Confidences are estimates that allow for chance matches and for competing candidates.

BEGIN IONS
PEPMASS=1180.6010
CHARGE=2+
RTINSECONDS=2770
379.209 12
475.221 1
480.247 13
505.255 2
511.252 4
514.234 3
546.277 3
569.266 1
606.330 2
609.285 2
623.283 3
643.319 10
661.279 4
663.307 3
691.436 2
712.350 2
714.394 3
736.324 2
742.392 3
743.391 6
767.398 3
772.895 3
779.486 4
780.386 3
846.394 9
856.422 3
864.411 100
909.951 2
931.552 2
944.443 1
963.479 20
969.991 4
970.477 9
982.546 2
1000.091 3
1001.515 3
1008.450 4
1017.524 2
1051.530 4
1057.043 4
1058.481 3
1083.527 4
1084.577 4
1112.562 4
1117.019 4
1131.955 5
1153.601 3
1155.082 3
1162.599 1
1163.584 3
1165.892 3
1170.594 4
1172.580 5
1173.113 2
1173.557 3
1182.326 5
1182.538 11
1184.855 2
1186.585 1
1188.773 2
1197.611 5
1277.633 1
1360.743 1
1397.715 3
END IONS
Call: HLQTYVNNLNSLVPGTEFEGK (prob. 0.99)
Precursor mass error: +2.8 ppm
Matched intensity: 57%
Bonds covered: 11 of 20
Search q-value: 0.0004
Observed mass: 2359.187 Da
Residues the ladder does not order: H1-Q3, S11-L12, P14-T16, E17-K21
Assigned peaks: y_5 at 609.285, y_8 at 864.411, y_9 at 963.479, y_11 at 1163.584, y_12 at 1277.633, b_3 at 379.209, b_4 at 480.247, b_5 at 643.319, b_6 at 742.392, b_7 at 856.422, b_8 at 970.477, b_10 at 1197.611, b_12 at 1397.715, y_8-H2O at 846.394, a_6 at 714.394, int. PGTEFE at 661.279

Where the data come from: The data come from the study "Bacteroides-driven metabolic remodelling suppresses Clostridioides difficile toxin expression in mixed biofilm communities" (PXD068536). Source organism: Phocaeicola dorei CL02T00C15. Experimental condition: strain: CL02T00C15; medium: SAB+ broth. Protein cleavage by trypsin. Spectra from timsTOF Pro.